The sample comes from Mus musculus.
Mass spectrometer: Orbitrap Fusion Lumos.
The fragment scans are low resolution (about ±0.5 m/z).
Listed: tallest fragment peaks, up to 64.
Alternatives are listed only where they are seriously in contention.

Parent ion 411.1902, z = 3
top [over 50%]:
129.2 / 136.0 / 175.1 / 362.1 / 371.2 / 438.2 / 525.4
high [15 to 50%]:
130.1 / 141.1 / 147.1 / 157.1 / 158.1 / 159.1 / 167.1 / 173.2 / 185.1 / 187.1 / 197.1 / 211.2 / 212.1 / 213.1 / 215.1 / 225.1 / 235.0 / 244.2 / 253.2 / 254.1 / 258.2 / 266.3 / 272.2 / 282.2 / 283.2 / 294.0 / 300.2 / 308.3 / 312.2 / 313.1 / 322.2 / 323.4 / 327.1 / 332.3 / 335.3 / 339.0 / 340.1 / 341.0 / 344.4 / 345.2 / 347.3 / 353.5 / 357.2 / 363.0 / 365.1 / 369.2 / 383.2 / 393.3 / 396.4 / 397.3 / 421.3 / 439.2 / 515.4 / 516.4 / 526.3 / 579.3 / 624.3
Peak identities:
175.1 y1
362.1 y6^2
438.2 y4-H3PO4
312.2 y2 or y5^2
624.3 y6-H3PO4
158.1 y1-NH3
211.2 b2
439.2 y4-H3PO4 iso1
396.4 b4
Best hit: IPNANVSGS[Phospho]HR (65%) / IPNANVS[Phospho]GSHR (35%)
The fragments leave the site open.
Protein match: A-type voltage-gated potassium channel KCND2 (Kcnd2, Q9Z0V2) | Location: 540-550 | Observed mass: 1230.549 Da